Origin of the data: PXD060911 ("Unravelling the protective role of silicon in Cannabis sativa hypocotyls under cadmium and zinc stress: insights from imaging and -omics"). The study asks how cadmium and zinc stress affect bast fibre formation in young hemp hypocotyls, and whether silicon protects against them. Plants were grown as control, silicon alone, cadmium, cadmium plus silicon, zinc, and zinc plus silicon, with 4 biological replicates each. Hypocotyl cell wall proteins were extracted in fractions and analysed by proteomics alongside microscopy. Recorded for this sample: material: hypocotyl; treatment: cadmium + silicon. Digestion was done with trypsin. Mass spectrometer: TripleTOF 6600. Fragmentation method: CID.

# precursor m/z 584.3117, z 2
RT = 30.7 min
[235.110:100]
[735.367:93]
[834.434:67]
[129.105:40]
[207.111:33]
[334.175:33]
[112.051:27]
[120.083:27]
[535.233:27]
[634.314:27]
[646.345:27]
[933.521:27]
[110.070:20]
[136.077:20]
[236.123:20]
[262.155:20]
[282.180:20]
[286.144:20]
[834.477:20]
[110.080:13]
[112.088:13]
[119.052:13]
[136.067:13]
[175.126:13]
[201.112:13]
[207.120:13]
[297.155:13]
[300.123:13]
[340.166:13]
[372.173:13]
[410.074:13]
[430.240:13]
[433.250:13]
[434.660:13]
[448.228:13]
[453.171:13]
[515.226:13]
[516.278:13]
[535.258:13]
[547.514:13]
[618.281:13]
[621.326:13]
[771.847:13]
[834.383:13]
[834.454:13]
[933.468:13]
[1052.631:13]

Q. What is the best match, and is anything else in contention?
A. SFVVTVSADSR
Posterior probability: 98%

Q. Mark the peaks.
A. 235.110 (b2) | 735.367 (y7) | 834.434 (y8) | 207.111 (a2) | 334.175 (b3) | 120.083 (immonium F) | 634.314 (y6) | 933.521 (y9) | 262.155 (y2) | 112.088 (immonium R-NH3) | 433.250 (b4) | 516.278 (b5-H2O) | 535.258 (y5)

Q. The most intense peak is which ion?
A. For m/z 235.110, the assignment is b2: the first 2 residues (SF), charge 1+.

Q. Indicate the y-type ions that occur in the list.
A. y2, y5, y6, y7, y8 and y9.